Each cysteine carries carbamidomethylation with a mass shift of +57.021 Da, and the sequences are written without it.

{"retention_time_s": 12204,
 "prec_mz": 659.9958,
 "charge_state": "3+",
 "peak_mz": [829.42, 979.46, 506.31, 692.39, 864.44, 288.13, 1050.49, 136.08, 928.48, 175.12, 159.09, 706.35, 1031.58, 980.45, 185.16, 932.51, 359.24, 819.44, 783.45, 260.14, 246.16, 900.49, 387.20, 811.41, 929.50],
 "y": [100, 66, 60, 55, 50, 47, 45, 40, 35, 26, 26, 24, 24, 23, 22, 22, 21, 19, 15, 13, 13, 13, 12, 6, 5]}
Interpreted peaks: 175.12: y1 | 246.16: y2 | 359.24: y3 | 506.31: y4 | 692.39: y5 | 864.44: y7 | 979.46: y8 | 1050.49: y9 | 829.42: b7 | 928.48: b8 | 811.41: b7-H2O | 900.49: a8 | 159.09: imm. W
Best hit: ELRPFEGVADGDWFIAR - 99%
PTMs: none | Elemental formula: C91H132N24O26 | Bonds covered: 9 of 16 | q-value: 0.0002 | Protein's organism: Pseudomonas putida | Observed mass: 1976.966 Da | Residues the ladder does not order: E1-G7, G11-D12
Further peaks fit a co-eluting peptide: TWVLIFPEGTR, charge 2, m/z 659.86; its peaks: 288.13: b2 | 387.20: b3 | 706.35: y6 | 819.44: y7 | 932.51: y8 | 1031.58: y9

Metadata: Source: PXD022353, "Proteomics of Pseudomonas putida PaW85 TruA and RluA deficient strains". The sample derives from Pseudomonas putida KT2440. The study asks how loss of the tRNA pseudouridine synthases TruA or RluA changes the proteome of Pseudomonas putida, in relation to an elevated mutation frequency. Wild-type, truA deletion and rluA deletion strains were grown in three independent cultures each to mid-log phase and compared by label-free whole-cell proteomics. Conditions of this sample: strain: PaW85 (KT2440 isogenic); material: whole cells; genotype: rluA deletion; medium: M9 glucose + casamino acids; time: mid-log phase. For digestion, trypsin was used. The data come from LTQ Orbitrap XL.